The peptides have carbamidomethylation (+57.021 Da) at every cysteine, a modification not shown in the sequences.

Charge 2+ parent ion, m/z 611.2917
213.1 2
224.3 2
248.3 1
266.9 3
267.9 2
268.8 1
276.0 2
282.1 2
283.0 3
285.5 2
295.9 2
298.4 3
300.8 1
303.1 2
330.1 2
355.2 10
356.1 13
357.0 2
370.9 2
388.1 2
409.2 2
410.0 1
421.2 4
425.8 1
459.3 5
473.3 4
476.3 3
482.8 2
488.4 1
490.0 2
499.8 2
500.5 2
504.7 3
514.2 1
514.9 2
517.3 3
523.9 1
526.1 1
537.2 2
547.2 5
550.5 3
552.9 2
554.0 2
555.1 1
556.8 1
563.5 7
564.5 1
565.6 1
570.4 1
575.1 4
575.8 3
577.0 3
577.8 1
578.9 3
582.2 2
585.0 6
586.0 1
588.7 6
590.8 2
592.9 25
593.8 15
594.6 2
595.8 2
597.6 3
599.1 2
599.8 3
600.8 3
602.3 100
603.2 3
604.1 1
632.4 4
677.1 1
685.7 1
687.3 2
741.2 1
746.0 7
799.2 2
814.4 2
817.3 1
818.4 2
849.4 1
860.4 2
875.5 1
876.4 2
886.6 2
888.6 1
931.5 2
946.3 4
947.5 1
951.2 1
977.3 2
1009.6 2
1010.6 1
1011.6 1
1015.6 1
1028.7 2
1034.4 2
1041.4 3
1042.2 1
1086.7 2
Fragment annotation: 517.3 -> y4, 632.4 -> y5, 476.3 -> b4, 330.1 -> b3-17, 459.3 -> b4-17, 687.3 -> b6-18, 602.3 -> prec-18^2
Peptide: QFAENDELQK
Certainty: 0.99
PTMs: none
Precursor mass error: +1.2 ppm
Explained intensity: 32%
Cleavages seen: 3 of 9
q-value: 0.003
Precursor neutral mass: 1220.569 Da

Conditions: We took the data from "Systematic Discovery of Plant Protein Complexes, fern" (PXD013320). organism=Ceratopteris richardii. Sample details: run type: fraction series; material: frond extract; extract: native extract, size exclusion chromatography. Peptides were produced with trypsin as the protease. Note that the instrument was Orbitrap Fusion. Low-resolution MS/MS; allow 0.5 m/z on fragment masses.